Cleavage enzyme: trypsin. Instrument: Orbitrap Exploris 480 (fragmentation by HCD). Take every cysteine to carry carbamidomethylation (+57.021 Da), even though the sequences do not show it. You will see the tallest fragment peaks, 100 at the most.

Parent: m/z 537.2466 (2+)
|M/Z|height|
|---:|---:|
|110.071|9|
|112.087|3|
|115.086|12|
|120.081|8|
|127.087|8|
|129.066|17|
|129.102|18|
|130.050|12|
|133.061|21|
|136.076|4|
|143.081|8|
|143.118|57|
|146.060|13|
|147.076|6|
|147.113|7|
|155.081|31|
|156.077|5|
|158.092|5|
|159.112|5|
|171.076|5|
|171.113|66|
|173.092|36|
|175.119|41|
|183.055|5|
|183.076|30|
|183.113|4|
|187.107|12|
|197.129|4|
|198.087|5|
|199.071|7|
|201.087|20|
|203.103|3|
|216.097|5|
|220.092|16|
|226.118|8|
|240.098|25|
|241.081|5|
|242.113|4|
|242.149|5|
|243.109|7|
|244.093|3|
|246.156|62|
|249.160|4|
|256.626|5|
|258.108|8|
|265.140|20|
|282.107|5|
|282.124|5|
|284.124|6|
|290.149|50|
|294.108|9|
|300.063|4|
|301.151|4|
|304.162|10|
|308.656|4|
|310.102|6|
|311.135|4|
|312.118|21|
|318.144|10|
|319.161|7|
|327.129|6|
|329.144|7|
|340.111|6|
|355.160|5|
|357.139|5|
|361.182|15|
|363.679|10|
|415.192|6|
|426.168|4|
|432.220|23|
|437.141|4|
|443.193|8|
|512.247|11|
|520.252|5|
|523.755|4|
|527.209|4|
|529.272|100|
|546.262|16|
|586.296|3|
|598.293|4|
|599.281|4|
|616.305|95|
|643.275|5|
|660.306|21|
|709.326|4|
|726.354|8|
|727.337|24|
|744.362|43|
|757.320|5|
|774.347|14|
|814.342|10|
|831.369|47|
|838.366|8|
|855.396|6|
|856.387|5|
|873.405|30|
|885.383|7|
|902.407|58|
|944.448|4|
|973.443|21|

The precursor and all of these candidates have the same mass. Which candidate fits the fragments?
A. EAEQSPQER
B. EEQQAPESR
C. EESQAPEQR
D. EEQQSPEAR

Choice A, EAEQSPQER. For the b and y ions, the match counts are 11 for A, 2 for B, 5 for C and 3 for D.

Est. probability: 0.99
Assigned peaks: y(4)+ (529.272); y(5)+ (616.305); y(6)+ (744.362); y(1)+ (175.119); a(2)+ (173.092); b(2)-H2O+ (183.076); y(7)+ (873.405); y(6)-NH3+ (727.337); y(3)+ (432.220); b(3)-H2O+ (312.118); b(2)+ (201.087); y(4)++ (265.140); y(4)-NH3+ (512.247); y(6)-H2O++ (363.679); y(2)+ (304.162); y(6)-H2O+ (726.354); int. AEQ (329.144); y(7)-H2O+ (855.396); y(3)-NH3+ (415.192); y(4)-NH3++ (256.626); y(1)-NH3+ (158.092); int. PQE (355.160); y(7)-NH3+ (856.387); y(5)-H2O+ (598.293); y(8)+ (944.448); int. AEQ-H2O (311.135); y(5)++ (308.656); b(5)-H2O+ (527.209); y(5)-NH3+ (599.281); imm. R-NH3 (112.087)